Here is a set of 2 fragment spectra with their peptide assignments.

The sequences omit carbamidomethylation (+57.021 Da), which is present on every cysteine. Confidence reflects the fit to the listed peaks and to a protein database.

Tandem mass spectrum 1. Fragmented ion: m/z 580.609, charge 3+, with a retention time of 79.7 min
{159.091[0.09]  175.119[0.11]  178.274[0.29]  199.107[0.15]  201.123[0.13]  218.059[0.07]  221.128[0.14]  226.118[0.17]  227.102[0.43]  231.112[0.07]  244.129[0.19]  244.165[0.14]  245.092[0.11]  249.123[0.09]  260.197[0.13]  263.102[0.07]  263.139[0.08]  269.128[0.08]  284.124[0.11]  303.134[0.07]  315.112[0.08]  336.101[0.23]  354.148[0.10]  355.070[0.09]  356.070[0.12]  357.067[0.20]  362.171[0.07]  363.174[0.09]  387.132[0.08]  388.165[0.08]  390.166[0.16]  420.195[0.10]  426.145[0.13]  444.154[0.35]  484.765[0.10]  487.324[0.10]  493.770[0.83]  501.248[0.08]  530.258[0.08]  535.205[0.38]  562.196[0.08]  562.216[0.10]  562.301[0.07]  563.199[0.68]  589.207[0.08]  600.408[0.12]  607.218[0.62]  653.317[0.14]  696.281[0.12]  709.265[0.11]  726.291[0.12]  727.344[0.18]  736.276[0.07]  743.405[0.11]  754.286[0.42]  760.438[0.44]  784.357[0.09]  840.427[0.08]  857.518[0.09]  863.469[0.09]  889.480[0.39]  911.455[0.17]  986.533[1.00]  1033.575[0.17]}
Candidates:
- CGPEYFPECLNLIK [0.99]
Mods: only the fixed ones
Formula: C78H118N18O23S2
Intensity explained: 56%
Cleavages seen: 10 of 13
Annotated peaks: internal PE-CO = 199.107, b2 = 218.059, internal PE = 227.102, y4(2+) = 244.165, y2 = 260.197, internal GPE = 284.124, b3 = 315.112, internal PEC = 387.132, internal CLN = 388.165, internal PEY = 390.166, b4-H2O = 426.145, b4 = 444.154, y8-H2O(2+) = 484.765, y4 = 487.324, y8(2+) = 493.770, internal CLNL = 501.248, b5-H2O = 589.207, y5 = 600.408, b5 = 607.218, a6 = 726.291, internal PECLNL = 727.344, b6-H2O = 736.276, y6-NH3 = 743.405, b6 = 754.286, y6 = 760.438, y7 = 889.480, y8 = 986.533

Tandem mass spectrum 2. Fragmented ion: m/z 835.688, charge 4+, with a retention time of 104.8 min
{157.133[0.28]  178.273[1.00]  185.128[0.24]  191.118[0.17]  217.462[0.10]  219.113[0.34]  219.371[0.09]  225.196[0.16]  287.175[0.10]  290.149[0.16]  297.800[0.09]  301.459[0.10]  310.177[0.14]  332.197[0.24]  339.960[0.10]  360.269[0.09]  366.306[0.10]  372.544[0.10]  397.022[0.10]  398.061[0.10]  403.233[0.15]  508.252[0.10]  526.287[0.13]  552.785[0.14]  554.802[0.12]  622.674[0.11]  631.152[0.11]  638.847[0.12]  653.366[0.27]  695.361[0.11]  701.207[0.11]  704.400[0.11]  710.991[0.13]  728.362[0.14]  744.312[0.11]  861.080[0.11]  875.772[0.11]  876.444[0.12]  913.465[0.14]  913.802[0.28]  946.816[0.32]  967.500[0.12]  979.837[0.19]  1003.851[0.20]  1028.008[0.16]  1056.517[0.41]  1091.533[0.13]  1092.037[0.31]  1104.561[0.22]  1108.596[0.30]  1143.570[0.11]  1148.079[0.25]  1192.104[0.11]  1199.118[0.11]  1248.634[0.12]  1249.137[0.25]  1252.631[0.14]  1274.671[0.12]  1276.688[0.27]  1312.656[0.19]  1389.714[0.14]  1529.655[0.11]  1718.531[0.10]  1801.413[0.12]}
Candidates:
- IAFAVTLETVLAGHENWVNAVHWQPVFYK [0.90]
Mods: none
Formula: C160H231N39O40
Intensity explained: 32%
Cleavages seen: 12 of 28
Annotated peaks: a2 = 157.133, b2 = 185.128, internal AFA = 290.149, y2 = 310.177, b3 = 332.197, b4 = 403.233, y8(2+) = 552.785, y5 = 653.366, y24(3+) = 946.816, y7 = 967.500, y25(3+) = 979.837, y18(2+) = 1091.533, y18(2+)+i = 1092.037, y8 = 1104.561, y19(2+) = 1148.079, y10 = 1274.671, y22(2+) = 1312.656

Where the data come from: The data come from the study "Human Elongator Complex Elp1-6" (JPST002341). The biological material was derived from Homo sapiens. The study characterises the structure and mechanism of the human Elongator complex, which modifies wobble uridines of tRNAs. Because the full ELP1-6 complex could not be resolved by cryo-EM, recombinant human Elongator purified from insect cells was analysed by UV photo-crosslinking mass spectrometry with sulfo-SDA, with peptides fractionated by size exclusion chromatography. Sample details: material: purified recombinant Elongator complex ELP1-6 (expressed in insect cells); treatment: sulfo-SDA photo-crosslinking; extract: tryptic peptides of crosslinked complex gel band; fraction: size exclusion fraction 12. For digestion, trypsin was used. The experiment used Orbitrap Fusion Lumos as its mass spectrometer.